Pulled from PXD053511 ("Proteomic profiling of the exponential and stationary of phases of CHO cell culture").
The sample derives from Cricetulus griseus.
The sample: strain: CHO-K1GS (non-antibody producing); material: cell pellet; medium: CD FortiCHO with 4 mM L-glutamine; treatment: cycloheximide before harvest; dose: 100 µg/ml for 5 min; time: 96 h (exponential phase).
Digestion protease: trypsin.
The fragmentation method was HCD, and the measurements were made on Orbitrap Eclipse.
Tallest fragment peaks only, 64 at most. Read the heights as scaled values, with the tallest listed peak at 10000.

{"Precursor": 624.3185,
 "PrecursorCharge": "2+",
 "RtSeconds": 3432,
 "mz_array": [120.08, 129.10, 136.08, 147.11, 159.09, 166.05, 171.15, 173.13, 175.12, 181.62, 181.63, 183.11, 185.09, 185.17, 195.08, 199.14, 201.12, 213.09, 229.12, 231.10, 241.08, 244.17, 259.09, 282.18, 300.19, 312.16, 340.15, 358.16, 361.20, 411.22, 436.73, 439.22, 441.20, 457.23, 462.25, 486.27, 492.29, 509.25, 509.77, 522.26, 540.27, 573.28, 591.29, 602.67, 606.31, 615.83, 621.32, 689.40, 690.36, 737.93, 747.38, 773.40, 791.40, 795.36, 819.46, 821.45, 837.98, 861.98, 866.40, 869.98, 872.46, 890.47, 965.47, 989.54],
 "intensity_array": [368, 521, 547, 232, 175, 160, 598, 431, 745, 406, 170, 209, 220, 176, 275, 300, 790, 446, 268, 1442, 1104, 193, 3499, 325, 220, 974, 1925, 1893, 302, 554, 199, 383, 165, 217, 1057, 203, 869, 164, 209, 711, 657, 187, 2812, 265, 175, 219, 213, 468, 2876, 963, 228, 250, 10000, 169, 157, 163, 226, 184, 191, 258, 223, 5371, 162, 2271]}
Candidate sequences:
#1 EEVVTVETWR	99%
Mass error: +2.5 ppm
Matched intensity: 78%
Assigned peaks: 791.40 -> y6, 890.47 -> y7, 259.09 -> b2, 690.36 -> y5, 591.29 -> y4, 989.54 -> y8, 340.15 -> b3-H2O, 358.16 -> b3, 231.10 -> a2, 241.08 -> b2-H2O, 462.25 -> y3, 201.12 -> VT internal, 175.12 -> y1, 540.27 -> b5-H2O, 171.15 -> VV-CO internal, 173.13 -> VT-CO internal, 439.22 -> b4-H2O, 282.18 -> VVT-H2O internal, 361.20 -> y2, 199.14 -> VV internal, 229.12 -> EV internal, 773.40 -> y6-H2O, 872.46 -> y7-H2O, 300.19 -> VVT internal, 457.23 -> b4, 183.11 -> VT-H2O internal, 486.27 -> y8-H2O²⁺, 436.73 -> y7-H2O²⁺, 573.28 -> y4-H2O, 159.09 -> imm. W